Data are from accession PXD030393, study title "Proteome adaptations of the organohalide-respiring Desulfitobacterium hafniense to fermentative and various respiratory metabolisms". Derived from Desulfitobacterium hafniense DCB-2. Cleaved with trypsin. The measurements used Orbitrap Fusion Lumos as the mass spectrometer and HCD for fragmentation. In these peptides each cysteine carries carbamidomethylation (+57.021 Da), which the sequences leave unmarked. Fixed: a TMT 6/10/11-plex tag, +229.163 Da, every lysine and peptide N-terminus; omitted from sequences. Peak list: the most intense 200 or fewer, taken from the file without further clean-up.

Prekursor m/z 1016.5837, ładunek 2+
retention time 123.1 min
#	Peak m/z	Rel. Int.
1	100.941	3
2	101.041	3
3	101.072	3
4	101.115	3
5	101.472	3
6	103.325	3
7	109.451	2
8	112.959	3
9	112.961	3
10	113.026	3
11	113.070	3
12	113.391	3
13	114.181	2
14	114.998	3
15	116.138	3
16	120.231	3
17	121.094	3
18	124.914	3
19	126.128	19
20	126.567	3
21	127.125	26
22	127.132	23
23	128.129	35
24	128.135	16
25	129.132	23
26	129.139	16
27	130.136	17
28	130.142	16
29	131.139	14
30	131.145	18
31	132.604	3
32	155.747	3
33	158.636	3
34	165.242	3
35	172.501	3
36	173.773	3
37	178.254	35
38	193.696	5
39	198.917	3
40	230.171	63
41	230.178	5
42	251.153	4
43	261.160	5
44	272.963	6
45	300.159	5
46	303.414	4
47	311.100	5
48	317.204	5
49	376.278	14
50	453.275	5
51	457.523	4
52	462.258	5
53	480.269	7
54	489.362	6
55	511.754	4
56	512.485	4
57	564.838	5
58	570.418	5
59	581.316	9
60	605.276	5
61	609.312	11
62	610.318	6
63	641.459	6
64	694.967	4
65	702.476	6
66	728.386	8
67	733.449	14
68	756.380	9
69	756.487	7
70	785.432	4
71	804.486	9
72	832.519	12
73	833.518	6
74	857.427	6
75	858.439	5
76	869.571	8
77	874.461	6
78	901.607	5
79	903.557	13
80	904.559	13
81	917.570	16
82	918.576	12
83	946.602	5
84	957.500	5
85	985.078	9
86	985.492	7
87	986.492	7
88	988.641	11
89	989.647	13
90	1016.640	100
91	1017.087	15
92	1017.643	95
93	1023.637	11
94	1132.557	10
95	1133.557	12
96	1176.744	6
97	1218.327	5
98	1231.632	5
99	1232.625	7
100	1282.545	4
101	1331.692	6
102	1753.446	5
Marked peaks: [(101.072, "immonium Q"), (126.128, "reporter ion"), (127.125, "reporter ion"), (127.132, "reporter ion"), (128.129, "reporter ion"), (128.135, "reporter ion"), (129.132, "reporter ion"), (129.139, "reporter ion"), (130.136, "reporter ion"), (130.142, "reporter ion"), (131.139, "reporter ion"), (131.145, "reporter ion"), (230.171, "intact tag"), (317.204, "b1"), (376.278, "y1"), (462.258, "b2-H2O"), (480.269, "b2"), (489.362, "y2"), (570.418, "y3-H2O"), (581.316, "a3"), (609.312, "b3"), (610.318, "b3 isotope"), (702.476, "y4"), (728.386, "a4"), (756.380, "b4"), (857.427, "b5"), (957.500, "a6"), (985.492, "b6"), (986.492, "b6 isotope"), (1132.557, "b7"), (1133.557, "b7 isotope"), (1231.632, "b8"), (1232.625, "b8 isotope")]
Interpretation: SYEFTQFVVNVLK (confident, 99%)
PTMs: only the fixed ones
Theoretical neutral mass: 2031.1447 Da
Bonds covered: 11 of 12
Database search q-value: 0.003
From protein: Cysteine-rich domain-containing protein (Dhaf_3259, B8G1M5)
Precursor neutral mass: 2031.153 Da